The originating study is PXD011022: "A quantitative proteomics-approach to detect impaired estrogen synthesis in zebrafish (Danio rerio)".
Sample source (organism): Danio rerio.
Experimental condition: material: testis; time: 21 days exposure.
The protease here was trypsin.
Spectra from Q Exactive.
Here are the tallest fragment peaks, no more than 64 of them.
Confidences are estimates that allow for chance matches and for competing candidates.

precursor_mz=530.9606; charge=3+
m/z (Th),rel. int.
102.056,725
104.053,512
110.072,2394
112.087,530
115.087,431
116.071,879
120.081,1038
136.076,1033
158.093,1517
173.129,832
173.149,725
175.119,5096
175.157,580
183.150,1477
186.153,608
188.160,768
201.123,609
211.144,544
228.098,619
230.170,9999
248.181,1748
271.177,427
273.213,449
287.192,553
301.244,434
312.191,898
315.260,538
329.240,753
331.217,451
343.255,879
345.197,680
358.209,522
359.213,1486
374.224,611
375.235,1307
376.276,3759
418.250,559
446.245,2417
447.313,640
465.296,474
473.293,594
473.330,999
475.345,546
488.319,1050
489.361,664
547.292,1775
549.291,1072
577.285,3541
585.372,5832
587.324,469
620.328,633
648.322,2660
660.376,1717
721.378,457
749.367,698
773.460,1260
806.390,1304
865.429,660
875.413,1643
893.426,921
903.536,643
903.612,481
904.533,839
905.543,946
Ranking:
1) [TMT6plex]-ESMATGSIPITVR | 0.99
Modified residues: a TMT 6/10/11-plex tag on the N-terminus | Elemental formula: C65[13C]4H120N17[15N]O22S | Calculated monoisotopic mass: 1589.8650 Da | Mass error: -3.1 ppm | Intensity explained: 57% | Backbone bonds with an ion: 11 of 12 | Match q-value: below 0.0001 | Protein match: DNA replication licensing factor MCM2 (mcm2, A0A0R4IF65) | Position in protein: 738-750 | Protein's organism: Danio rerio | Precursor neutral mass: 1589.860 Da | Order not fixed by the main ion series: T11-V12
Ion assignments: {"imm E": 102.056, "imm M": 104.053, "imm R-17": 112.087, "y(1)-17": 158.093, "y(1)": 175.119, "cleaved tag": 230.170, "int PIT": 312.191, "a(1)": 331.217, "y(3)-17": 358.209, "b(1)": 359.213, "y(3)": 375.235, "a(2)": 418.250, "b(2)": 446.245, "y(4)": 488.319, "a(3)": 549.291, "b(3)": 577.285, "y(5)": 585.372, "a(4)": 620.328, "b(4)": 648.322, "a(5)": 721.378, "b(5)": 749.367, "b(6)": 806.390, "a(7)": 865.429, "b(7)-18": 875.413, "b(7)": 893.426}